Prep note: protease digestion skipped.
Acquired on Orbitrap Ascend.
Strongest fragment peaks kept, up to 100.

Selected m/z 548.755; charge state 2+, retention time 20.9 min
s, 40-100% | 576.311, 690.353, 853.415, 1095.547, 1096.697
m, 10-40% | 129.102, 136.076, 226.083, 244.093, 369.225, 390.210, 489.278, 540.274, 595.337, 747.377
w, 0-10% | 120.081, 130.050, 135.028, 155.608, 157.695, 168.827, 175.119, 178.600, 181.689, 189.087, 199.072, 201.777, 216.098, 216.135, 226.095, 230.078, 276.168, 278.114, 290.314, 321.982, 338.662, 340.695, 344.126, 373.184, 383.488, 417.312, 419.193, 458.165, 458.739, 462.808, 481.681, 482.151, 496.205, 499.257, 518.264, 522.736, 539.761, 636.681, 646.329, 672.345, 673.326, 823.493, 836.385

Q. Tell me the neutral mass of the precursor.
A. 1095.495 Da. Working: subtract the proton mass 1.00728 from the m/z, then multiply by 2.

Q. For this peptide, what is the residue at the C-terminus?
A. Arginine, symbol R.

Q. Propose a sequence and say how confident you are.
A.
* ENYNSVNTR (almost certain, 99%)

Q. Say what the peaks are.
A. 175.119 y1 +R, 276.168 y2 +T, 390.210 y3 +N, 489.278 y4 +V, 576.311 y5 +S, 690.353 y6 +N, 853.415 y7 +Y, 244.093 b2 +EN, 373.184 y3-NH3, 672.345 y6-H2O, 673.326 y6-NH3, 836.385 y7-NH3, 226.083 b2-H2O, 216.098 a2, 278.114 int(NY), 136.076 imm(Y)

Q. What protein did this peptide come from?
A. Syntaxin-4 (STX4, Q12846), residues 113 to 121.

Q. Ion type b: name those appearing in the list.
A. b2.